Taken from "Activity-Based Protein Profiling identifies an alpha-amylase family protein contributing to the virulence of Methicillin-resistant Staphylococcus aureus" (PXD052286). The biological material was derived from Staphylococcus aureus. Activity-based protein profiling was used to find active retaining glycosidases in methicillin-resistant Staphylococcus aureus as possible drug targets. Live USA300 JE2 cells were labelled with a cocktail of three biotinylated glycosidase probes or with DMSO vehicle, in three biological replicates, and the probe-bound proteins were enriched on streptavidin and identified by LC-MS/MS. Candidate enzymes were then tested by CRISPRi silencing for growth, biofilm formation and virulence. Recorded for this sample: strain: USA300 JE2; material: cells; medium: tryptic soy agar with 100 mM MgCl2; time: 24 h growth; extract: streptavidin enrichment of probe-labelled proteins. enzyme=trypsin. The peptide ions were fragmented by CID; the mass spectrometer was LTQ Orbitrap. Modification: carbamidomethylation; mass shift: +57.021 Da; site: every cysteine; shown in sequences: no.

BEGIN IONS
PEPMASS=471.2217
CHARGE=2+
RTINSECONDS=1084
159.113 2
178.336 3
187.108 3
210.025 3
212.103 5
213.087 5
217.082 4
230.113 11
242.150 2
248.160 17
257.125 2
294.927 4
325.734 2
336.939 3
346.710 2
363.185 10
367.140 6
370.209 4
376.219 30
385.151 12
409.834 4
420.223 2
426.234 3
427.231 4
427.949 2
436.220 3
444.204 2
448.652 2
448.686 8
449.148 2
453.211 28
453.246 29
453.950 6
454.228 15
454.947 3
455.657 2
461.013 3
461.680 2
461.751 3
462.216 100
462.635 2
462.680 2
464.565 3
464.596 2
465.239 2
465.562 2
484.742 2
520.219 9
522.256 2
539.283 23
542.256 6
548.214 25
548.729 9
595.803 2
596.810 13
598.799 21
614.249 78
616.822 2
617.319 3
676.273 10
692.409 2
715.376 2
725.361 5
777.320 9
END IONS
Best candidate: ESWYQTK
How sure: fairly confident, 90%
Also possible: none found
Chemical formula: C43H60N10O14; Theoretical neutral mass: 940.4290 Da; Error: -0.2 ppm; Bond coverage: 4 of 6; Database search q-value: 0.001; Termini: one end was not made by the enzyme; Residues the ladder does not order: E1-S2, T6-K7
Fragment matches:
212.103: int. QT-H2O
217.082: b2+
230.113: int. QT
248.160: y2+
363.185: y5++
376.219: y3+
385.151: b3-H2O+
462.216: prec-H2O++
522.256: y4-NH3+
539.283: y4+
548.214: b4-H2O+
676.273: b5-H2O+
725.361: y5+
777.320: b6-H2O+